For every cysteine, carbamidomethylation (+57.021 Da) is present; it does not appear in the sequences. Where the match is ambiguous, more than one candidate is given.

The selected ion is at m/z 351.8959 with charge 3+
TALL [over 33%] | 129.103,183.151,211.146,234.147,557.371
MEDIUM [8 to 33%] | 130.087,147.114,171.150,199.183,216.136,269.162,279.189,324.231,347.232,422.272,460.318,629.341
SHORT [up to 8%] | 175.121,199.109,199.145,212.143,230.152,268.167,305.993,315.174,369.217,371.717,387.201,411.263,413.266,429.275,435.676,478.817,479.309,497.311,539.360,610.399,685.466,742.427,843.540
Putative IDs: {"PIGTKPLISK": "99%"}
Intensity explained: 81% | Protein: Four and a half LIM domains protein 5 (FHL5, Q5TD97) | Protein positions: 136-145 | Taxon: Homo sapiens | Measured neutral mass: 1052.666 Da
Ion assignments:
147.11	y1 +K
234.15	y2 +S
347.23	y3 +I
460.32	y4 +L
557.37	y5 +P
279.19	y5++
685.47	y6 +K
843.54	y8 +GT
422.27	y8++
478.82	y9++ +I
211.15	b2 +PI
268.17	b3 +G
369.22	b4 +T
497.31	b5 +K
129.10	y1-H2O
130.09	y1-NH3
216.14	y2-H2O
539.36	y5-H2O
413.27	y8-H2O++
183.15	a2
212.14	int(TK-H2O)
230.15	int(TK)
324.23	int(PLI)
411.26	int(PLIS)

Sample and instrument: The sample material stems from Homo sapiens. Spectra were acquired by HCD fragmentation.